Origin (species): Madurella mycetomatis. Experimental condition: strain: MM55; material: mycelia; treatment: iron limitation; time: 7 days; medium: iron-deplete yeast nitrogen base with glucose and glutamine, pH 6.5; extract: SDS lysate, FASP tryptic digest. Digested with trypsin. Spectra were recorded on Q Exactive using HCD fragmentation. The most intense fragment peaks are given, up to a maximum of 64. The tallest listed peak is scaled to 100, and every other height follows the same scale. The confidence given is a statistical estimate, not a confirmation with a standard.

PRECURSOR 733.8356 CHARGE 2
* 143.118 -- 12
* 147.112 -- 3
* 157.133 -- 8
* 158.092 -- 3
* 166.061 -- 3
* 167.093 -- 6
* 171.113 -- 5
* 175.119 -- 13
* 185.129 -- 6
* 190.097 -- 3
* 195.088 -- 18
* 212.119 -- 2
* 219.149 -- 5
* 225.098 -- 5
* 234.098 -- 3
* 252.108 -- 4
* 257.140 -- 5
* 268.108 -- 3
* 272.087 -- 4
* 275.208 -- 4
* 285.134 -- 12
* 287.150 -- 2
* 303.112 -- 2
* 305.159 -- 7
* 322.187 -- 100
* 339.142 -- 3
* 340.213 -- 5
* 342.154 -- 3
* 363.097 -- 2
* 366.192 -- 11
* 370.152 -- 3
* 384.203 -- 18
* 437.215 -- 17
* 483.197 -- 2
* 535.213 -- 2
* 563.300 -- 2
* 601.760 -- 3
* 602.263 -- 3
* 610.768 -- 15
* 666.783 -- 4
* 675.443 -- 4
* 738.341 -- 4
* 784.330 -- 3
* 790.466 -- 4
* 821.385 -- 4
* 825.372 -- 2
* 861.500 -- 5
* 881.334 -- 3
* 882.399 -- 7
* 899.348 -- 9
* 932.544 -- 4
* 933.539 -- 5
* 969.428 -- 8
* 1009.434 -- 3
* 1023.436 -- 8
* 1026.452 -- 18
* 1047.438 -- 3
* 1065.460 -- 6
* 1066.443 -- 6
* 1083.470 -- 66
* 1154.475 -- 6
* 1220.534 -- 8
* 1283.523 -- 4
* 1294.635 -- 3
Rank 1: VFHGGSGSSVDDFR
Reliability: firm, 99%
Modified residues: none
Calculated monoisotopic mass: 1465.6586 Da
Precursor mass error: -1.3 ppm
Share of listed intensity explained: 71%
Bond coverage: 10 of 13
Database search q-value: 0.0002
Protein match: Fructose-bisphosphate aldolase (MMYC01_201349, G0Z837)
Protein positions: 267-280
Order not fixed by the main ion series: V1-F2, S9-D11
Peaks accounted for:
158.092 → y1-NH3
167.093 → int HG-CO
175.119 → y1
195.088 → int HG
219.149 → a2
252.108 → int HGG
257.140 → int FH-CO
285.134 → int FH
305.159 → y2-NH3
322.187 → y2
339.142 → int HGGS
342.154 → int FHG
366.192 → b3-H2O
384.203 → b3
437.215 → y3
535.213 → y4-NH3
601.760 → y12-H2O++
602.263 → y12-H2O++ iso1
610.768 → y12++
738.341 → y6
825.372 → y7
882.399 → y8
969.428 → y9
1026.452 → y10
1065.460 → y11-H2O
1066.443 → y11-NH3
1083.470 → y11
1220.534 → y12